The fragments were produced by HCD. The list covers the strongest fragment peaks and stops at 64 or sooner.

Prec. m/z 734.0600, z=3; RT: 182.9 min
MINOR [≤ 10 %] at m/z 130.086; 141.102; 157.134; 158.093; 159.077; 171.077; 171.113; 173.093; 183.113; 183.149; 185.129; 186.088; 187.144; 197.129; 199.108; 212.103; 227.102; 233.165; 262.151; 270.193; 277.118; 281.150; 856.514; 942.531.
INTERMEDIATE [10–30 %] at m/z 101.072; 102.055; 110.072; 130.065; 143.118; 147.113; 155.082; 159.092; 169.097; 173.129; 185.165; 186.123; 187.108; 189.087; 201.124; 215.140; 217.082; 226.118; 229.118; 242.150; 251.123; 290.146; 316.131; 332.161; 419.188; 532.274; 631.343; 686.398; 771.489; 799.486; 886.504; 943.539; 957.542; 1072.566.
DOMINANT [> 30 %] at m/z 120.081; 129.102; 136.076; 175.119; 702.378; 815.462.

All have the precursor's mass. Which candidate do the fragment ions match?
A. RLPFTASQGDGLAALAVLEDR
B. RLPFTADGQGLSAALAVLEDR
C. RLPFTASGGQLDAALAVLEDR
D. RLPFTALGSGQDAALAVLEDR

Final answer: D, RLPFTALGSGQDAALAVLEDR.

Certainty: very high
Annotated peaks: imm(Q) = 101.072; imm(E) = 102.055; imm(F) = 120.081; y1-NH3+ = 158.093; y1+ = 175.119; int ALG = 242.150; b2+ = 270.193; y2+ = 290.146; y3+ = 419.188; y4+ = 532.274; y5+ = 631.343; b6+ = 686.398; y6+ = 702.378; a7+ = 771.489; b7+ = 799.486; y7+ = 815.462; b8+ = 856.514; y8+ = 886.504; b9+ = 943.539; y9+ = 957.542; y10+ = 1072.566